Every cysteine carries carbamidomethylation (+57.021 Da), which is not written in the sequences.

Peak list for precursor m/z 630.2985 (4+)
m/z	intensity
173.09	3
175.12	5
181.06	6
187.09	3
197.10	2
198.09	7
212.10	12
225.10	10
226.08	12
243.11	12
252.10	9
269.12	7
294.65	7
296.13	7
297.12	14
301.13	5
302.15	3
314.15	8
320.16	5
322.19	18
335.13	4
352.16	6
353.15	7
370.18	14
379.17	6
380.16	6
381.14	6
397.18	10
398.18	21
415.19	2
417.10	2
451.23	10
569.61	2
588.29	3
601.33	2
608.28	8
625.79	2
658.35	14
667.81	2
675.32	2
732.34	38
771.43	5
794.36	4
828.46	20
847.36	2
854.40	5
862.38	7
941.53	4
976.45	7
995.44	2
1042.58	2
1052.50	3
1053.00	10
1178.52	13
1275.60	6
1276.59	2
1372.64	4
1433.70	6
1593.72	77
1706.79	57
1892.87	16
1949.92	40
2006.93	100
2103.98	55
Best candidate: QNATPGGWICVRPSFDGSHEFR, very strong, 99%
Mods: only the fixed ones; Monoisotopic mass: 2517.1608 Da; Mass error: +1.6 ppm; Explained intensity: 73%; Bonds covered: 18 of 21; Observed mass: 2517.165 Da; Residues the ladder does not order: Q1-N2, P13-F15
Fragment ions:
mz,ion
2006.93,y17
1593.72,y13
1706.79,y14
2103.98,y18
1949.92,y16
732.34,y6
322.19,y2
1892.87,y15
297.12,b3-NH3
1178.52,y10
226.08,b2-NH3
243.11,b2
212.10,PGG internal
225.10,b2-H2O
451.23,y3
397.18,b4-H2O
314.15,b3
608.28,b7-H2O
294.65,y4²⁺
296.13,b3-H2O
1433.70,y12
301.13,GGW internal
175.12,y1
794.36,b8-H2O
588.29,y4
1052.50,y18²⁺
625.79,precursor-H2O⁴⁺
847.36,y7
667.81,y11²⁺
675.32,y5
569.61,y14³⁺
995.44,y17-NH3²⁺
415.19,b4

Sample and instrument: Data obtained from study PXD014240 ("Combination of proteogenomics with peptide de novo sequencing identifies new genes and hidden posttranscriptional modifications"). The analysed material came from Sordaria macrospora. Experimental condition: strain: R19027 (wild type); genotype: wild type; genome: PRJNA391581; material: mycelium; time: 7 days; medium: BMM liquid medium; method: trypsin digestion, pH 8. The protease here was trypsin.